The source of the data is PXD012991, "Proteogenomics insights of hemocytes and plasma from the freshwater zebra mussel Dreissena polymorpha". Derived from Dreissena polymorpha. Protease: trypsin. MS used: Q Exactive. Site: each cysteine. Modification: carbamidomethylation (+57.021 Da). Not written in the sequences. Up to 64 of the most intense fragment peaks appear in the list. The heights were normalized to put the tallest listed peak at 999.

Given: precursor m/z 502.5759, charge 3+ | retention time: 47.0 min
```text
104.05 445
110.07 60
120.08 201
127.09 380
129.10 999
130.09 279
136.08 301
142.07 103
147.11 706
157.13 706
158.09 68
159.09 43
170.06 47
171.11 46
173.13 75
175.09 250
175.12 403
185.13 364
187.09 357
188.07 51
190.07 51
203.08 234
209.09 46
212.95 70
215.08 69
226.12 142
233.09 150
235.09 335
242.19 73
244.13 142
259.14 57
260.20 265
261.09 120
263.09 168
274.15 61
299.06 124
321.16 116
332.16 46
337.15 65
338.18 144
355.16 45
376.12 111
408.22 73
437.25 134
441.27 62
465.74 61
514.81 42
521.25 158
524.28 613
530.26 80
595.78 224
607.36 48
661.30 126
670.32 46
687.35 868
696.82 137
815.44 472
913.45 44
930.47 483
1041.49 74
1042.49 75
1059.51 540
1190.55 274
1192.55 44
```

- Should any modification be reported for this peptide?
  No.

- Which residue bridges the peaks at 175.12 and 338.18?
  Gap: 163.06 | Match: tyrosine (Y) | Residue mass: 163.06

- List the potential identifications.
  LAMMEDKYSVYR
ID confidence: 99%
Also possible: nothing close

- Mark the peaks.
  M immonium	104.05
Y immonium	136.08
a(2)	157.13
y(1)-NH3	158.09
internal-AM-CO	175.09
y(1)	175.12
b(2)	185.13
internal-AM	203.08
internal-ME-CO	233.09
internal-MM-CO	235.09
internal-DK	244.13
internal-ME	261.09
internal-MM	263.09
y(2)-NH3	321.16
y(2)	338.18
internal-MED	376.12
y(6)(2+)	408.22
y(3)	437.25
y(7)(2+)	465.74
y(8)-H2O(2+)	521.25
y(4)	524.28
y(8)(2+)	530.26
y(9)(2+)	595.78
y(10)(2+)	661.30
y(5)-NH3	670.32
y(5)	687.35
y(11)(2+)	696.82
y(6)	815.44
y(7)-NH3	913.45
y(7)	930.47
y(8)-H2O	1041.49
y(8)-NH3	1042.49
y(8)	1059.51
y(9)	1190.55

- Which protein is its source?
  Succinate dehydrogenase [ubiquinone] iron-sulfur subunit, mitochondrial (DPMN_124049, A0A9D4JRV0), residues 229 to 240.